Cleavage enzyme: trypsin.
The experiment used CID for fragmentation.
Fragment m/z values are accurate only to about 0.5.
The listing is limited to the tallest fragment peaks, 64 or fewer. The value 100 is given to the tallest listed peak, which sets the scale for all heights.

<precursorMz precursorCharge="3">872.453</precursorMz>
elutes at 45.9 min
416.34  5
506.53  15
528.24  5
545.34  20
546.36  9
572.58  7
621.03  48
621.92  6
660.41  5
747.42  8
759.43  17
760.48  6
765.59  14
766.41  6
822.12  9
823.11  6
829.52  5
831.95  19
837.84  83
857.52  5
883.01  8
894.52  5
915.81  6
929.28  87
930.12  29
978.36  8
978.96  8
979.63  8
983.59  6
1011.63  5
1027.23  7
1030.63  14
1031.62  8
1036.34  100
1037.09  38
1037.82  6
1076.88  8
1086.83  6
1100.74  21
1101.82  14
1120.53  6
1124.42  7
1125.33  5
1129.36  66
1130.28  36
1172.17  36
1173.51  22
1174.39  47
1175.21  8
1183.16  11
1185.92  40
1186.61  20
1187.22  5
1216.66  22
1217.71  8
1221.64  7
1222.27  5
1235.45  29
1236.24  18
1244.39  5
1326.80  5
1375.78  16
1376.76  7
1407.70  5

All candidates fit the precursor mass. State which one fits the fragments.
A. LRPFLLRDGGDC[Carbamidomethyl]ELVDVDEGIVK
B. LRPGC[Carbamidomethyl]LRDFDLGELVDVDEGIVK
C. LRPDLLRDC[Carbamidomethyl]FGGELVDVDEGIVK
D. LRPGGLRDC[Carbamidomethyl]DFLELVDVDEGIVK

The answer is A. Matched b and y fragment ions: 20 for A, 16 for B, 17 for C and 17 for D.

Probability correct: 0.99
Ion assignments: 416.34 y4 | 545.34 y5 | 660.41 y6 | 759.43 y7 | 1375.78 y12 | 1173.51 y21++ | 1011.63 b8 | 506.53 b8++ | 621.03 b11++ | 822.12 b14++ | 929.28 b16++ | 978.36 b17++ | 1036.34 b18++ | 1100.74 b19++ | 1129.36 b20++ | 1185.92 b21++ | 1235.45 b22++ | 528.24 y5-NH3 | 857.52 y8-NH3 | 983.59 a8 | 765.59 b13++ or y14-H2O++ | 546.36 y5 iso1 | 760.48 y7 iso1 | 1376.76 y12 iso1